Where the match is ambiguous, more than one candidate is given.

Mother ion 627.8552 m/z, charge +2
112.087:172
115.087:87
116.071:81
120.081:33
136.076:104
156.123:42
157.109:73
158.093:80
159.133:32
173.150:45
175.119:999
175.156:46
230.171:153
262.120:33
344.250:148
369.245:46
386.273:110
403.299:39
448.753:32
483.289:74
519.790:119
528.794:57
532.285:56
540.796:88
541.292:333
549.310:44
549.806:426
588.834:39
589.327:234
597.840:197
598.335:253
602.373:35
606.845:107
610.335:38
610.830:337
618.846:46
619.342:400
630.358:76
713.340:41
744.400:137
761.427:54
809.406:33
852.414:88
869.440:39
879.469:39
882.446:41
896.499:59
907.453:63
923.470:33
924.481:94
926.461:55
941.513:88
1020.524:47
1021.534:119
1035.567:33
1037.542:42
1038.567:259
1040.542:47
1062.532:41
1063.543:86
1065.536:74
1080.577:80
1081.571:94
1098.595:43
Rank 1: (+229.16)-RNFNYRR
Match confidence: strong, 90%
Modified residues: a TMT 6/10/11-plex tag on the N-terminus
Calculated mass: 1253.6944 Da
Explained intensity: 42%
Cleavages seen: 4 of 6
Ion assignments: 112.087 imm(R-NH3), 120.081 imm(F), 136.076 imm(Y), 157.109 y1-H2O+, 158.093 y1-NH3+, 175.119 y1+, 230.171 cleaved tag, 386.273 b1+, 483.289 b2-NH3+, 532.285 b6-NH3++, 540.796 b6++, 618.846 parent-H2O++, 619.342 parent-NH3++, 630.358 b3-NH3+, 744.400 b4-NH3+, 761.427 b4+, 852.414 y6-NH3+, 869.440 y6+, 896.499 a5+, 907.453 b5-NH3+, 924.481 b5+

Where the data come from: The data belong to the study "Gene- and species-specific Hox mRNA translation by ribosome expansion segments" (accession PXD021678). The sample was prepared from Mus musculus. Peptides were produced with trypsin as the protease. The mass spectrometer used was LTQ Orbitrap Elite, with HCD as the fragmentation method.